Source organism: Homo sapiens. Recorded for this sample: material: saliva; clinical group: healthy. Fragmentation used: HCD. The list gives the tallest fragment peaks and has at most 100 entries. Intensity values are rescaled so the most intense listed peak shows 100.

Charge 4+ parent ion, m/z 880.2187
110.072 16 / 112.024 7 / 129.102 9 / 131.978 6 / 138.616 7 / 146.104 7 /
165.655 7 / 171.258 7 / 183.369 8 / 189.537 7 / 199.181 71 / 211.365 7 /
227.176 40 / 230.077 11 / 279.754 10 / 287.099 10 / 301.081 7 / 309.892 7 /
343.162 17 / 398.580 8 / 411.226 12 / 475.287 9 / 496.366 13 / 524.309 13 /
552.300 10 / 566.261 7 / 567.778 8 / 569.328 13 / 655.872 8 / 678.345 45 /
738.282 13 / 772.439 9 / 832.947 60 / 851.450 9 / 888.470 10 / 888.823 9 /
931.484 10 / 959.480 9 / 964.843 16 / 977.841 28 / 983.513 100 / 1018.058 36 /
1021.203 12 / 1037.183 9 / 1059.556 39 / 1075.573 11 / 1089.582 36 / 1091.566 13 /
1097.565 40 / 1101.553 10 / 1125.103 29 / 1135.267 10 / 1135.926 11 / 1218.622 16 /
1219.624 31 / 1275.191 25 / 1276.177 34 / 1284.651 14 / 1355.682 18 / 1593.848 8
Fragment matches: 110.072 -> imm(H); 129.102 -> y1-18; 199.181 -> a2; 227.176 -> b2; 230.077 -> internal DN; 287.099 -> internal GND; 343.162 -> internal LDN; 475.287 -> y4; 552.300 -> b5-17; 569.328 -> b5; 678.345 -> y12(2+); 832.947 -> y15(2+); 888.470 -> y16-18(2+); 983.513 -> y27(3+); 1018.058 -> y18(2+); 1021.203 -> y28(3+); 1075.573 -> y19(2+); 1089.582 -> y10; 1097.565 -> y30(3+); 1125.103 -> y20(2+); 1135.267 -> y31(3+); 1218.622 -> y11; 1219.624 -> y11 M+1; 1355.682 -> y12
Candidate: LLDNLGNDLSNVVDKLEPVLHEGLETVDNTLK via the M+1 peak
Estimated confidence: strong
Also possible: none
Modified residues: none
Formula: C153H254N40O54
Matched intensity: 61%
Protein match: BPI fold-containing family A member 2 (BPIFA2, Q96DR5)
Measured neutral mass: 3516.846 Da (M+1 peak)